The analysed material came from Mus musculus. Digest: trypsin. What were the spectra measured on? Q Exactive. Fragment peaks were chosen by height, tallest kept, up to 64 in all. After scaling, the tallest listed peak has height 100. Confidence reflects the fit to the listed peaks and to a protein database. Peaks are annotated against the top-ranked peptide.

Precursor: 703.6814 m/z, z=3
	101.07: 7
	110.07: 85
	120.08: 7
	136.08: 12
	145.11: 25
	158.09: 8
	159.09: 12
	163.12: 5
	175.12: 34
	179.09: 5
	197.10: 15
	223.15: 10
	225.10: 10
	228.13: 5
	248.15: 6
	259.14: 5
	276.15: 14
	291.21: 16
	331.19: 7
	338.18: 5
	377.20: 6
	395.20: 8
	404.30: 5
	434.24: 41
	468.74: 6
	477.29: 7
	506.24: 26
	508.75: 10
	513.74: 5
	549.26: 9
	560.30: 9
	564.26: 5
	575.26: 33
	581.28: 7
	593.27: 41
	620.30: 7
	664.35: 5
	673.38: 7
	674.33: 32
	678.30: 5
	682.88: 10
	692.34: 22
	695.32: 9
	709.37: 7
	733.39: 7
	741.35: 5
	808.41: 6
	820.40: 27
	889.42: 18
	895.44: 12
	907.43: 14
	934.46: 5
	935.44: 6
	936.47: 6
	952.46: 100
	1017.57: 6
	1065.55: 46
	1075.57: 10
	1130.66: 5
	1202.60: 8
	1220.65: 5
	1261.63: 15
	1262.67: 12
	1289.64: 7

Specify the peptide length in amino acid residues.
17 residues.

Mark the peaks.
* 101.07 = Imm-Q
* 110.07 = Imm-H
* 136.08 = Imm-Y
* 145.11 = whole tag
* 158.09 = y1-NH3+
* 159.09 = Imm-W
* 175.12 = y1+
* 197.10 = internal SH-CO
* 225.10 = internal SH
* 228.13 = internal VQ
* 248.15 = a1+
* 276.15 = b1+
* 338.18 = y2+
* 377.20 = b2+
* 395.20 = y3+
* 506.24 = b3+
* 513.74 = b8-H2O++
* 564.26 = y4-NH3+
* 575.26 = b4-H2O+
* 581.28 = y4+
* 593.27 = b4+
* 664.35 = a5+
* 674.33 = b5-H2O+
* 678.30 = y5-NH3+
* 692.34 = b5+
* 695.32 = y5+
* 808.41 = y6+
* 820.40 = b6+
* 889.42 = b7-H2O+
* 895.44 = y7+
* 907.43 = b7+
* 934.46 = y8-H2O+
* 935.44 = y8-NH3+
* 952.46 = y8+
* 1065.55 = y9+
* 1202.60 = y10+
* 1289.64 = y11+

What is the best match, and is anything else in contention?
[iTRAQ4plex]-MTESVQSHIGSLNWGYR (confidence 99%)

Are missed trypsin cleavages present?
There are none.

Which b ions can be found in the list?
b1, b2, b3, b4, b5, b6 and b7.

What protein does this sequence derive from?
Thioredoxin reductase 1, cytoplasmic (Txnrd1, Q9JMH6), residues 215 to 231.